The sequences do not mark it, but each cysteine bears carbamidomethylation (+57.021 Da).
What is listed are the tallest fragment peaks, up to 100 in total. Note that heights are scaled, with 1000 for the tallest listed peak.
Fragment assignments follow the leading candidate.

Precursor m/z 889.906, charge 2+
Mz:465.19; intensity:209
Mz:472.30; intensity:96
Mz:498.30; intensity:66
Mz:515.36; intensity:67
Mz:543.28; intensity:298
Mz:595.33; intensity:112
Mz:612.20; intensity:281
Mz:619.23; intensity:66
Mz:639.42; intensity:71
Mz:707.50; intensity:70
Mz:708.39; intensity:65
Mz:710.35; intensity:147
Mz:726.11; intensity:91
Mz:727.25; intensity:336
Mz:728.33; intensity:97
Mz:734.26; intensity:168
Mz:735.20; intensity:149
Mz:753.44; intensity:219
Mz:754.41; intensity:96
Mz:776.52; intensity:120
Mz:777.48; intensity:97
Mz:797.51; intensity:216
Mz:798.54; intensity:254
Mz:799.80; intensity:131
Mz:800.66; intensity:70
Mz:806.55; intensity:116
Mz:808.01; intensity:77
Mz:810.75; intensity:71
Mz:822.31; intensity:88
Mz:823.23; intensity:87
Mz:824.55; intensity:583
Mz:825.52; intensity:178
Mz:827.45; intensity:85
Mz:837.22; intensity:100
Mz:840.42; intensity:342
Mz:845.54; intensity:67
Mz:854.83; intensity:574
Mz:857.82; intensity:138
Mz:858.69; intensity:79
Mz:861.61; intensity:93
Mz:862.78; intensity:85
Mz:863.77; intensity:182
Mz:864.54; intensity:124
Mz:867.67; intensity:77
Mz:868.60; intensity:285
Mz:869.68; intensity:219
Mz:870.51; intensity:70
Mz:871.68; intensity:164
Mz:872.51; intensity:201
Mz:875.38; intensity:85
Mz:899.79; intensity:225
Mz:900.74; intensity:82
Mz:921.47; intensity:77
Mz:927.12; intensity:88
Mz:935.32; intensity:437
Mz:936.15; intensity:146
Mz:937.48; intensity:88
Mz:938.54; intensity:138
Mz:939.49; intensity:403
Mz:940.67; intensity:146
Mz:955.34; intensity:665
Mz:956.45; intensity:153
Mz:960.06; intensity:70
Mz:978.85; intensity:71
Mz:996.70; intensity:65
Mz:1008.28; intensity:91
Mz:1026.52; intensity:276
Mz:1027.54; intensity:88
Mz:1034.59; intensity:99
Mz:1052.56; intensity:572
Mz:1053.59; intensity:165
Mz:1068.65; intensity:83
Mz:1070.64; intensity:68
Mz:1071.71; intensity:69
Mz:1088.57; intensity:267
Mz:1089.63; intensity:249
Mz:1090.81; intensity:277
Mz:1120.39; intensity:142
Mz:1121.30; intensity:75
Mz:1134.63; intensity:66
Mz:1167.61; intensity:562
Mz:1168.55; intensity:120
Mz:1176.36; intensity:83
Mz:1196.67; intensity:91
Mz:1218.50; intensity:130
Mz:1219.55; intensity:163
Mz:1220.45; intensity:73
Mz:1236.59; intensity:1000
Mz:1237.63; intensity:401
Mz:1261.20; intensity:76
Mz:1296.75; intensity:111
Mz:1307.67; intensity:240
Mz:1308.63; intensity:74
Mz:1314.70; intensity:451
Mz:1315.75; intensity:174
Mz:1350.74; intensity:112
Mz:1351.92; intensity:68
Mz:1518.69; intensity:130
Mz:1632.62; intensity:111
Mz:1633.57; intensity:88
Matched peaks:
- 465.19: y4
- 472.30: b4
- 515.36: a5
- 543.28: b5
- 612.20: y5
- 727.25: y6
- 728.33: y6 M+1
- 753.44: b7
- 754.41: b7 M+1
- 806.55: b8-H2O
- 824.55: b8
- 825.52: b8 M+1
- 840.42: y7
- 921.47: b9-H2O
- 939.49: b9
- 940.67: b9 M+1
- 955.34: y8
- 956.45: y8 M+1
- 1026.52: y9
- 1027.54: y9 M+1
- 1034.59: b10-H2O
- 1052.56: b10
- 1053.59: b10 M+1
- 1167.61: b11
- 1168.55: b11 M+1
- 1219.55: y11-NH3
- 1220.45: y11-NH3 M+1
- 1236.59: y11
- 1237.63: y11 M+1
- 1296.75: b12-H2O
- 1307.67: y12
- 1308.63: y12 M+1
- 1314.70: b12
- 1315.75: b12 M+1
- 1518.69: b14
Candidate: LWGDAPLADLDFGM[+15.9949]NQ
Match confidence: 0.99
Calculated mass: 1777.7981 Da; Explained intensity: 52%; Backbone bonds with an ion: 9 of 15; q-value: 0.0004; From protein: Ribosomal silencing factor RsfS (rsfS, P54457); Protein's organism: Bacillus subtilis; Neutral mass: 1777.797 Da; Order not shown by the fragments: L1-D4, P6-L7, G13-M14, N15-Q16

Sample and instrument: The sample was taken from Bacillus subtilis subsp. subtilis str. 168. For digestion, trypsin was used. Frag. method: CID. MS2 resolution: low (0.5 m/z tolerance).